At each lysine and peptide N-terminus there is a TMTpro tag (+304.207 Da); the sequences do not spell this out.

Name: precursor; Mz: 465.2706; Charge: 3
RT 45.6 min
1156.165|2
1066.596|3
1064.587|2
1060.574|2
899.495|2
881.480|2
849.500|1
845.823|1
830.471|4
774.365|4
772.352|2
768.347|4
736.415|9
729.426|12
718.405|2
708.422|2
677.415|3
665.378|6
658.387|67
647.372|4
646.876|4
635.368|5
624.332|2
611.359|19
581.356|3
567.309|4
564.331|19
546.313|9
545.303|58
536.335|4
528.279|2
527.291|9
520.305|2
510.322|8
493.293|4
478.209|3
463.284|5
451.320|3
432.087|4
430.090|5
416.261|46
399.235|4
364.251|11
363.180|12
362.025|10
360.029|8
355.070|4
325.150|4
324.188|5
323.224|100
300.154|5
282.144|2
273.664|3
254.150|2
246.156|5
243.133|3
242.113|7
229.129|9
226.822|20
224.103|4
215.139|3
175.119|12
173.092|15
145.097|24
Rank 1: TASTALEGIAR (99%)
Modified residues: only the fixed ones
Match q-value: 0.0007
Protein: ATP synthase subunit c (H, Q6MRR2)
Position in protein: 61-71
Precursor neutral mass: 1392.790 Da
Interpreted peaks: 145.097 int TA-28, 173.092 int TA, 175.119 y1, 215.139 int LE-28, 229.129 y2-17, 243.133 int LE, 246.156 y2, 282.144 int LEG-18, 300.154 int LEG, 399.235 y4-17, 416.261 y4, 527.291 y5-18, 528.279 y5-17, 536.335 a3, 545.303 y5, 564.331 b3, 647.372 b4-18, 658.387 y6, 665.378 b4, 708.422 a5, 718.405 b5-18, 729.426 y7, 736.415 b5, 830.471 y8, 849.500 b6, 899.495 y9-18

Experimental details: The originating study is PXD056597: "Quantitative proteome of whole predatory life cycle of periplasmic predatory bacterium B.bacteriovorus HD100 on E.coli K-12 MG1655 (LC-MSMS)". This sample is of Bdellovibrio bacteriovorus HD100 origin. The proteins were cleaved with trypsin. Mass spectrometer used: Orbitrap Fusion Lumos.